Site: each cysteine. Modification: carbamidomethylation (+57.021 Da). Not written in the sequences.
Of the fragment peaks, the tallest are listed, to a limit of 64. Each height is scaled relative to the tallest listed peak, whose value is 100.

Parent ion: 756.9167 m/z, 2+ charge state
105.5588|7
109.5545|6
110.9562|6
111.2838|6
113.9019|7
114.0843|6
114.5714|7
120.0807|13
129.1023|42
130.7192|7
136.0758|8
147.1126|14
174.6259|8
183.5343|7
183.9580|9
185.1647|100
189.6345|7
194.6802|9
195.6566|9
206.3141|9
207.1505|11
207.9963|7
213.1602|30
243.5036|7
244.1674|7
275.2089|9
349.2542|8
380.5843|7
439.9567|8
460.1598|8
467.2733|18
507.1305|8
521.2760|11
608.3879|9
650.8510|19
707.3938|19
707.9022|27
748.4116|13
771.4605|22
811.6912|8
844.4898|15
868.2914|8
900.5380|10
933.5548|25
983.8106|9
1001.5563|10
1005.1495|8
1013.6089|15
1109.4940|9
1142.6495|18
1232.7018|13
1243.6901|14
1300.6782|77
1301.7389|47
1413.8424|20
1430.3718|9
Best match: VLGTEELYGYLKK
Chance of being right: 0.90
Modifications: none
Formula: C71H113N15O21
Calculated monoisotopic mass: 1511.8235 Da
Error: -3.1 ppm
Bond coverage: 5 of 12
Protein: Casein kinase II subunit alpha' (CSNK2A2, P19784)
Protein positions: 249-261
Species: Homo sapiens
Measured neutral mass: 1511.819 Da
Order not shown by the fragments: G3-Y8, G9-L11
Peak labels: {"y1": 147.1126, "y2": 275.2089, "y5": 608.3879, "y11": 1300.6782, "y11++": 650.8510, "y12++": 707.3938, "b2": 213.1602, "y1-H2O": 129.1023, "a2": 185.1647, "precursor-NH3++": 748.4116, "Imm-Y": 136.0758}

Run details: Sampled organism(s): Homo sapiens. The proteins were cleaved with trypsin. These are HCD spectra.